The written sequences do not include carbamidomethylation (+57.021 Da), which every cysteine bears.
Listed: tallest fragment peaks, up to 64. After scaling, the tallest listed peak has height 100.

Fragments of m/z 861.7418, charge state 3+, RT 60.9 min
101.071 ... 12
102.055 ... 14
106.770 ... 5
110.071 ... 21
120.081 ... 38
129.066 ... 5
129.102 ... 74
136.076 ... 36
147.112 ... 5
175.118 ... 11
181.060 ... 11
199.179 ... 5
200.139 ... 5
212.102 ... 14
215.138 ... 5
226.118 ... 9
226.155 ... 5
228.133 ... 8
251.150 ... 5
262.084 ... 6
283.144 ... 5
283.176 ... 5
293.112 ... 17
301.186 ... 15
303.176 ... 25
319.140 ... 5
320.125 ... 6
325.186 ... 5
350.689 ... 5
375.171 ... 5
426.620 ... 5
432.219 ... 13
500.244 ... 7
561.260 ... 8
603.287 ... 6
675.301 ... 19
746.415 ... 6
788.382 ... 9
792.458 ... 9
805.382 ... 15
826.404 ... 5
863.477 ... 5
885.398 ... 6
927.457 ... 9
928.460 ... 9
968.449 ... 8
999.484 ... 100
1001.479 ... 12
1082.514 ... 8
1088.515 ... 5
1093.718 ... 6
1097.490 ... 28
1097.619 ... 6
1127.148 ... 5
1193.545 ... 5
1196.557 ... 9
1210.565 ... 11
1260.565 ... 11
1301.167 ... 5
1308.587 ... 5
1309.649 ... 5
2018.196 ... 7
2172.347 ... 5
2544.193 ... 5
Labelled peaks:
- y1 +R, 175.118
- y2 +Q, 303.176
- y3 +E, 432.219
- y4 +E, 561.260
- y5 +N, 675.301
- y6 +L, 788.382
- y8 +PN, 999.484
- y10 +NM[+15.9949], 1260.565
- b4, 500.244
- b7 +SAF, 805.382
- b8 +Y, 968.449
- b9 +E, 1097.490
- b10 +I, 1210.565
- y7-NH3, 885.398
- y9-CH4SO, 1082.514
- y10-CH4SO, 1196.557
- y11-CH4SO, 1309.649
- b2-H2O, 226.118
- b10-NH3, 1193.545
- internal LN-CO, 200.139
- internal PN, 212.102
- internal LN, 228.133
- internal NM[+15.9949], 262.084
- internal YE, 293.112
- internal PNL, 325.186
- internal LNM[+15.9949], 375.171
- imm(Q), 101.071
- imm(E), 102.055
- imm(F), 120.081
- imm(Y), 136.076
Best match: KDQQSAFYEILNM[+15.9949]PNLNEEQR 99%
Formula: C110H171N31O39S
Calculated monoisotopic mass: 2582.2071 Da
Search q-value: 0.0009
Neutral mass: 2582.204 Da
Specificity: one end was not made by the enzyme
Order not fixed by the main ion series: K1-Q4, S5-F7, N12-M13, P14-N15

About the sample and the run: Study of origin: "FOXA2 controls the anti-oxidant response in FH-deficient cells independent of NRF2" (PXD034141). Sample origin: Mus musculus. Sample conditions: strain: Fh1-/- clone 1 cell line; material: cells; genotype: Fh1 knockout; time: 48 hours culture; extract: RIME immunoprecipitation, on-bead tryptic digest. The digesting enzyme was trypsin. MS instrument: Q Exactive HF | fragmentation: HCD.